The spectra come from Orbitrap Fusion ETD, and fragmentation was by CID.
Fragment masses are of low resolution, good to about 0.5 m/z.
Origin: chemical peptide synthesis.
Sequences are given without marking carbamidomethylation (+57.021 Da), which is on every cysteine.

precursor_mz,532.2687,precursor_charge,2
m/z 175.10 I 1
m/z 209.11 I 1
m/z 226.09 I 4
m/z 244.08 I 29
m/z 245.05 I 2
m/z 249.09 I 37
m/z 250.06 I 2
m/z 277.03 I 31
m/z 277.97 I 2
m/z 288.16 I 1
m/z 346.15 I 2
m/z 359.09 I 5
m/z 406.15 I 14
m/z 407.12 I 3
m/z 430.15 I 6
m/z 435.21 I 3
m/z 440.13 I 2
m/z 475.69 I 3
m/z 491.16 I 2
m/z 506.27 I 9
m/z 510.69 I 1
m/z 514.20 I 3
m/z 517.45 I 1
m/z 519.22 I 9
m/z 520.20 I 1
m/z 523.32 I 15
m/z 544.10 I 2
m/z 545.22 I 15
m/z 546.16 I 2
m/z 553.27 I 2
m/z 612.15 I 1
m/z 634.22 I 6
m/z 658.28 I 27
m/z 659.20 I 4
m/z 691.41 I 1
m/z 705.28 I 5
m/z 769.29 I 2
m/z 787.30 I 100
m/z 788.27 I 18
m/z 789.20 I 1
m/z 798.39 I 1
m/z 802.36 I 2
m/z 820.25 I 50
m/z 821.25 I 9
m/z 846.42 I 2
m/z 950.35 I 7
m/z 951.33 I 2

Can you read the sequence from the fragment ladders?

A neutral mass of 1062.523 Da follows from the precursor at m/z 532.2687 with charge 2+.

Reading from the C-terminal end, the y series starts at water plus a proton (19.018):
y2 244.08: +225.06 = maybe K/Q + P; order not shown
y3 359.09: +115.01 = D
y4 430.15: +71.06 = A
y5 545.22: +115.07 = D
y6 658.28: +113.06 = L/I
y7 787.30: +129.02 = E
y8 950.35: +163.05 = Y
Step from the last y ion to MH+: 113.18 = L/I

b-ion ladder, read starting at the N-terminus, from a single proton (1.007):
b2 277.03: +276.02 = maybe E + F, or E + M(+15.99), or L/I + Y; order not shown
b3 406.15: +129.12 = E
b4 519.22: +113.07 = L/I
b5 634.22: +115.00 = D
b6 705.28: +71.06 = A
b7 820.25: +114.97 = D
From the end of the b ladder to the whole peptide (MH+, less water): 225.27 = maybe K/Q + P; order not shown

Partial sequence: LYELDAD{225.06}. Each L may be isoleucine.

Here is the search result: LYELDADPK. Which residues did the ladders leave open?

- PK: calculated 225.148, observed 225.06
Its calculated mass is 1062.523 Da, and the precursor gives 1062.523.

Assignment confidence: near certain, 99%
Ion assignments: y2-18 = 226.09, y2 = 244.08, a2 = 249.09, b2 = 277.03, y3 = 359.09, b3 = 406.15, b3 isotope = 407.12, y4 = 430.15, y8(2+) = 475.69, b4 = 519.22, b4 isotope = 520.20, precursor-18(2+) = 523.32, y5 = 545.22, y5 isotope = 546.16, b5 = 634.22, y6 = 658.28, y6 isotope = 659.20, b6 = 705.28, y7 = 787.30, y7 isotope = 788.27, b7 = 820.25, b7 isotope = 821.25, y8 = 950.35, y8 isotope = 951.33